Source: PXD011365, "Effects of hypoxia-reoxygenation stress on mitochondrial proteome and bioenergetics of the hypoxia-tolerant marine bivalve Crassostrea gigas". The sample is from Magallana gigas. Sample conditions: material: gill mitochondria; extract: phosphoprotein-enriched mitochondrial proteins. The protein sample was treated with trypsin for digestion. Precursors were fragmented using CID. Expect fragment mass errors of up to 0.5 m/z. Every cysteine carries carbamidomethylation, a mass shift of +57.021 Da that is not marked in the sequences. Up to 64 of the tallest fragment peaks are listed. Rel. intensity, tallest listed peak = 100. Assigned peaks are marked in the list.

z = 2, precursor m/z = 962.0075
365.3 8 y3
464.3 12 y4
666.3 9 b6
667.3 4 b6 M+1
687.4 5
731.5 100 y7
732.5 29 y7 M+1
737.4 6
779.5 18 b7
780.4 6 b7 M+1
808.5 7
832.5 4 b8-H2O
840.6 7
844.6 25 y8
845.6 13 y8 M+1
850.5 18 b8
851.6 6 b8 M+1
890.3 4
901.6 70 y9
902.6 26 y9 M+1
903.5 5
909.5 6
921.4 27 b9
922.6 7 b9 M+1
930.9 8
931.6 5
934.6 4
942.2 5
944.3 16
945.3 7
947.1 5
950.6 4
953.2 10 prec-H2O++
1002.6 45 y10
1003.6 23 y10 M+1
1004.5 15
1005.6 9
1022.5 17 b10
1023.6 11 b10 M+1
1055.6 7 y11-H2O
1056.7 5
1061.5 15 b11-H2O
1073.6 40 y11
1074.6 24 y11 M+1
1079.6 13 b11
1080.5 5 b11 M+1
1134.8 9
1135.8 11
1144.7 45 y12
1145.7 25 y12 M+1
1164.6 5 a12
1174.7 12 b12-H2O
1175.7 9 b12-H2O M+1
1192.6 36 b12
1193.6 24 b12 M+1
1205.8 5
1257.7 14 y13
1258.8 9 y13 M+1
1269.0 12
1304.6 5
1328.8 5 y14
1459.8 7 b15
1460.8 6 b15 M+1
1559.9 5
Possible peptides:
  YAICSAIAATGIPAVVMSK - 99%
Modified residues: only the fixed ones | Formula: C85H143N21O25S2 | Bonds covered: 10 of 18 | Neutral mass: 1922.000 Da